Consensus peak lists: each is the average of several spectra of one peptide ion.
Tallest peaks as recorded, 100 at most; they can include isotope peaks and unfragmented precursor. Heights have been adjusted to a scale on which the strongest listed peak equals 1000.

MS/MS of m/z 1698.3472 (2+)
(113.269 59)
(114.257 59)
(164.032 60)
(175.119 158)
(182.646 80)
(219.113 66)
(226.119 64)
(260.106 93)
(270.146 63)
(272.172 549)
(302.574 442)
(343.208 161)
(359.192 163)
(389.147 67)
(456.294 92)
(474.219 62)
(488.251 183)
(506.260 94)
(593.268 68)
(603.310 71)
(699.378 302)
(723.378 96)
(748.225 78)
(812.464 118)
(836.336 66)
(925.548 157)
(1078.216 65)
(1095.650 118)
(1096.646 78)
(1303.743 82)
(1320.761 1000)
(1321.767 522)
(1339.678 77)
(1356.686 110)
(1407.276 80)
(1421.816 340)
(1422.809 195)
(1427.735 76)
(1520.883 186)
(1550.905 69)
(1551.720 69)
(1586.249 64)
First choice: IMQELGYVGVMAM[Oxidation]EC[Carbamidomethyl]FVTPQGLLINELAPR
Confidence in the match: 0.35
Alternatives: IMQELGYVGVM[Oxidation]AMEC[Carbamidomethyl]FVTPQGLLINELAPR (0.35); IM[Oxidation]QELGYVGVMAMEC[Carbamidomethyl]FVTPQGLLINELAPR (0.20)
From protein: N5-carboxyaminoimidazole ribonucleotide synthase (purK, P09029)
Residues: 213-242
Peaks accounted for, assuming the first: 175.119 is y1+, 226.119 is PQ internal, 260.106 is MQ internal, 272.172 is y2+, 343.208 is y3+, 389.147 is MQE internal, 456.294 is y4+, 699.378 is y6+, 812.464 is y7+, 925.548 is y8+, 1095.650 is y10+, 1096.646 is y10+ isotope, 1303.743 is y12-NH3+, 1320.761 is y12+, 1321.767 is y12+ isotope, 1421.816 is y13+, 1422.809 is y13+ isotope, 1520.883 is y14+

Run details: Taxon: Escherichia coli. Note that fragmentation was by HCD.